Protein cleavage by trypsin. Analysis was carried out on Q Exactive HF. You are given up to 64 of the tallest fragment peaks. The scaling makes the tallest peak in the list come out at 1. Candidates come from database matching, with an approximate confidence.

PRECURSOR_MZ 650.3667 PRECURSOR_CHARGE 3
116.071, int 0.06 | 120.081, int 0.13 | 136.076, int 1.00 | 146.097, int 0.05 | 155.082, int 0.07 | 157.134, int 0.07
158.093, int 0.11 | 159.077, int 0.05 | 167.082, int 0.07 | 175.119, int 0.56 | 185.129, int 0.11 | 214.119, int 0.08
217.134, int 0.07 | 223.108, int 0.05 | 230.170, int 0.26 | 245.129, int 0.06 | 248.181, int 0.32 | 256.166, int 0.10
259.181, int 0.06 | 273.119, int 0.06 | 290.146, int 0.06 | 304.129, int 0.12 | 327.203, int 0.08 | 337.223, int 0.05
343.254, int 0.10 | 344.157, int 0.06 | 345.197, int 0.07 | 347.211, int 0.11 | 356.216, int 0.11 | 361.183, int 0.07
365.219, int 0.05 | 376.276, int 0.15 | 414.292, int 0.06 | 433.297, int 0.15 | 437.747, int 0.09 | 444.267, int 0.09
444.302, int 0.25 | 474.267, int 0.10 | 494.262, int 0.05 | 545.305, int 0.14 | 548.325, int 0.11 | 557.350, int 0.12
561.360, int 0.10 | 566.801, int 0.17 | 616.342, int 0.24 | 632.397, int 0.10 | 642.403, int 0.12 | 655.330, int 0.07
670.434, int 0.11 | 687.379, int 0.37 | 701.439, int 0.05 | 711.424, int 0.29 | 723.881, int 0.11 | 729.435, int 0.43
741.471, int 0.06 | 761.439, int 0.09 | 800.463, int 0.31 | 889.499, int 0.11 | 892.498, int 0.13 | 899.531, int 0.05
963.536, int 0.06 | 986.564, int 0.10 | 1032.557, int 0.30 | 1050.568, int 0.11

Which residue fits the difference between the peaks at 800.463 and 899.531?
The gap comes to 99.068. The residue that fits is valine (V), residue mass 99.068.

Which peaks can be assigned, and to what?
175.119 is y1, 290.146 is y2, 361.183 is y3, 474.267 is y4, 545.305 is y5, 616.342 is y6, 687.379 is y7, 800.463 is y8, 899.531 is y9, 986.564 is y10, 343.254 is b1, 444.302 is b2, 642.403 is b4, 729.435 is b5, 892.498 is b6, 963.536 is b7, 1050.568 is b8, 158.093 is y1-NH3, 273.119 is y2-NH3, 344.157 is y3-NH3, 711.424 is b5-H2O, 1032.557 is b8-H2O, 701.439 is a5, 157.134 is int. IA-CO, 159.077 is int. AS, 185.129 is int. IA, 214.119 is int. AAA, 256.166 is int. IAA, 327.203 is int. IAAA, 136.076 is imm Y, 230.170 is whole tag

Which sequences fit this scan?
(tmt)-LTPTSYASVIAAALADR - very strong
Likely interfering peptide: (tmt)-DVILATGSDPFVPPGIEIDGK(tmt) (4+), giving 376.276 is y1, 433.297 is y2, 444.267 is b2, 548.325 is y3, 557.350 is b3, 670.434 is b4, 741.471 is b5